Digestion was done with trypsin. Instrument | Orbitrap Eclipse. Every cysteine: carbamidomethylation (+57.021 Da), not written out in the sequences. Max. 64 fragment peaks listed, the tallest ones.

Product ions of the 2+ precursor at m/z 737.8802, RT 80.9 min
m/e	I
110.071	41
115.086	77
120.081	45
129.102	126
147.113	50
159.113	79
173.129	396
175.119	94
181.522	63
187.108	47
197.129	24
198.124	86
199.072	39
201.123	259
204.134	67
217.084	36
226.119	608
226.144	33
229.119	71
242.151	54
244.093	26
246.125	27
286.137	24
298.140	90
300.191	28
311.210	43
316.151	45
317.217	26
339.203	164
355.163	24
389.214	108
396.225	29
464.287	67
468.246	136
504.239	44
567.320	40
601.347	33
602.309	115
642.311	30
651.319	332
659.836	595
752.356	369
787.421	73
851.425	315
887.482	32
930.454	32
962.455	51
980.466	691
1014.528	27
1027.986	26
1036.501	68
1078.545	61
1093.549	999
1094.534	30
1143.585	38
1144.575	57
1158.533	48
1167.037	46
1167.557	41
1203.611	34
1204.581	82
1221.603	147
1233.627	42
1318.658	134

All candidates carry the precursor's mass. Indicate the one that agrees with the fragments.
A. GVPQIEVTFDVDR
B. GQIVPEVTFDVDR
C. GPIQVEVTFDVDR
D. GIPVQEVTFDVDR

Best fit: A
b and y ions matched: 10 for A, 7 for B, 8 for C and 7 for D.

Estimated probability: 0.99
Assignments: immonium F = 120.081, a2 = 129.102, int. VT-CO = 173.129, y1 = 175.119, int. VP = 197.129, int. PQ-CO = 198.124, int. VT = 201.123, int. PQ = 226.119, int. EV = 229.119, int. QI = 242.151, int. PQI = 339.203, y3 = 389.214, int. PQIE = 468.246, y4 = 504.239, y10-H2O++ = 602.309, y11++ = 659.836, y6 = 752.356, y7 = 851.425, y8-H2O = 962.455, y8 = 980.466, y9 = 1093.549, y10-H2O = 1203.611, y10-NH3 = 1204.581, y10 = 1221.603, y11 = 1318.658